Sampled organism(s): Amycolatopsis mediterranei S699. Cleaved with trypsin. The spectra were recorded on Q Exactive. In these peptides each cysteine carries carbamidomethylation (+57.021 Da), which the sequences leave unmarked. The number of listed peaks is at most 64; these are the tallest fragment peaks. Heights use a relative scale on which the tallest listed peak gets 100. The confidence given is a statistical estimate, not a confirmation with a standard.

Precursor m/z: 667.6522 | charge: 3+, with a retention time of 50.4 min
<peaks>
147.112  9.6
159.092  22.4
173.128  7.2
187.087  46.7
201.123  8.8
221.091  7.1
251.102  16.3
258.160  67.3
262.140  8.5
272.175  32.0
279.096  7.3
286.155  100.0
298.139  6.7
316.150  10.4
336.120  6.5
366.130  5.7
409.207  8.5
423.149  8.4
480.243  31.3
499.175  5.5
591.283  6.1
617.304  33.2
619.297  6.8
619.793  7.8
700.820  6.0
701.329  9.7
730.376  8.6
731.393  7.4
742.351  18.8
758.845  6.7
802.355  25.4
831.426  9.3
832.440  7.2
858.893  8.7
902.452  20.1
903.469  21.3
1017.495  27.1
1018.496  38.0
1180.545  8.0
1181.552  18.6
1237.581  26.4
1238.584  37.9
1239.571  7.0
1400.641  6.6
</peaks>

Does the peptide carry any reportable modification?
No modifications to list.

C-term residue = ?
The residue is lysine (K).

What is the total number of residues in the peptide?
A total of 17 residues.

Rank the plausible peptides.
VWISDYGYDATLHAFDK (very high, 99%)

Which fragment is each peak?
m/z 147.112: y1
m/z 262.140: y2
m/z 409.207: y3
m/z 480.243: y4
m/z 617.304: y5
m/z 730.376: y6
m/z 831.426: y7
m/z 902.452: y8
m/z 1017.495: y9
m/z 1180.545: y10
m/z 1237.581: y11
m/z 619.297: y11^2
m/z 1400.641: y12
m/z 700.820: y12^2
m/z 286.155: b2
m/z 258.160: a2
m/z 173.128: internal IS-28
m/z 201.123: internal IS
m/z 221.091: internal YG
m/z 251.102: internal DY-28
m/z 279.096: internal DY
m/z 298.139: internal ISD-18
m/z 316.150: internal ISD
m/z 336.120: internal DYG
m/z 366.130: internal SDY
m/z 423.149: internal SDYG
m/z 159.092: imm W
m/z 619.793: y11^2+i
m/z 1238.584: y11+i

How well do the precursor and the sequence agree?
The calculated value is m/z 667.6511, and the resulting error is +1.6 ppm.

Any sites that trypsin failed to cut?
No missed cleavages.

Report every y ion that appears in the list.
y1, y2, y3, y4, y5, y6, y7, y8, y9, y10, y11 and y12.